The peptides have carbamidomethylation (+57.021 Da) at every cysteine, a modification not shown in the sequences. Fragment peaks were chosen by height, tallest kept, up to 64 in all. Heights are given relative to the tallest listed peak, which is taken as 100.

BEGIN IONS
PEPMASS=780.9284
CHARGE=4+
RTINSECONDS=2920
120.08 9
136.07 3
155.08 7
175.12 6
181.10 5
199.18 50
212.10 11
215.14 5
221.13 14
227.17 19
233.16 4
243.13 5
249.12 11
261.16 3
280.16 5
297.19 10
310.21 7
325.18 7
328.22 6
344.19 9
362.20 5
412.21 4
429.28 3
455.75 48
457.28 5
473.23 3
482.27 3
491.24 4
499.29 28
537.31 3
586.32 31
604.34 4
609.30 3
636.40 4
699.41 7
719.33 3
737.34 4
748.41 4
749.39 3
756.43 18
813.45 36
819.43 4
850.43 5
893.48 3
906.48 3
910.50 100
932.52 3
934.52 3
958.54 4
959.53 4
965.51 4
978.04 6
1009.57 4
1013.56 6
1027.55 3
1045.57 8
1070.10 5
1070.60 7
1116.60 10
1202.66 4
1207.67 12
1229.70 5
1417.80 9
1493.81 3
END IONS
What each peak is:
175.12,y1 +R
499.29,y4 +PVQ
586.32,y5 +S
699.41,y6 +L
756.43,y7 +G
813.45,y8 +G
910.50,y9 +P
455.75,y9^2+
1009.57,y10 +V
1207.67,y12 +PT
604.34,y12^2+
1417.80,y14 +PL
934.52,y18^2+
978.04,y19^2+ +S
1013.56,y20^2+ +A
1070.10,y21^2+ +L
227.17,b2 +IL
328.22,b3 +T
482.27,y4-NH3
893.48,y9-NH3
310.21,b3-H2O
457.28,b4-H2O
199.18,a2
155.08,internal PG
212.10,internal PGG
215.14,internal LT
221.13,internal TF-CO
233.16,internal FL-CO
243.13,internal LE
249.12,internal TF
261.16,internal FL
325.18,internal PVQ
344.19,internal LTF-H2O
362.20,internal LTF
412.21,internal SPVQ
491.24,internal TFLE
120.08,F immonium
136.07,Y immonium
1070.60,y21^2+ 13C
Putative peptide: ILTFLETYLASGHQKPLPTVPGGLSPVQR via the M+1 peak (highly likely)
Formula: C144H231N37O40; Monoisotopic mass: 3118.7179 Da; Matched intensity: 83%; Bonds covered: 16 of 28; From protein: T-complex protein 11-like protein 1 (TCP11L1, Q9NUJ3); Protein positions: 446-474; Species: Homo sapiens

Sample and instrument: Species: Homo sapiens. Proteolysis: trypsin. Peptides were fragmented with HCD.